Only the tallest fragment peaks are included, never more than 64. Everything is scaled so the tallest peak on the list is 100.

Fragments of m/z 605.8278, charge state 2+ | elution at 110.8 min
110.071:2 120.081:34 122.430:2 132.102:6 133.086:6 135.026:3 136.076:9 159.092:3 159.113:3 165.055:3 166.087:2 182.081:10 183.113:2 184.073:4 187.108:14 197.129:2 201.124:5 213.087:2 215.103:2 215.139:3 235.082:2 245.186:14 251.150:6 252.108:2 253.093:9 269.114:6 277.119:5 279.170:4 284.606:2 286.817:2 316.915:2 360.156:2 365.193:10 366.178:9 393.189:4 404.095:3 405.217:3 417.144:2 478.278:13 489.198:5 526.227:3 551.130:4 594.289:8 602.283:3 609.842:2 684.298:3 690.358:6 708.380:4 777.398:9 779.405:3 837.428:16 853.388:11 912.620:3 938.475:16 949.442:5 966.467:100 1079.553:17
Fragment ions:
immonium H 110.071
immonium F 120.081
y(1) 132.102
internal-PD 213.087
y(2) 245.186
b(2) 251.150
internal-HN 252.108
internal-FE 277.119
internal-PDF 360.156
b(3) 365.193
b(4) 478.278
internal-PDFE 489.198
internal-PDFEL 602.283
b(6) 690.358
b(7) 837.428
a(8) 938.475
b(8)-NH3 949.442
b(8) 966.467
b(9) 1079.553
Potential peptides: {"IHNLPDFELL": "99%"}
Molecular formula: C57H87N13O16
Theoretical neutral mass: 1209.6394 Da
Backbone bonds with an ion: 7 of 9
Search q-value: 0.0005
Protein match: DnaJ homolog subfamily C member 10 (DNAJC10, Q8IXB1)
Residues: 344-353

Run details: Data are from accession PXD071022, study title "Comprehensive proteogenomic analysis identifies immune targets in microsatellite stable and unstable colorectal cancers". The sample was obtained from Homo sapiens. Recorded for this sample: material: primary tumor tissue (colon); clinical group: colorectal adenocarcinoma; extract: HLA class I peptides (W6/32 immunoprecipitation). These peptides were analyzed without prior protease digestion. Acquired on Orbitrap Ascend.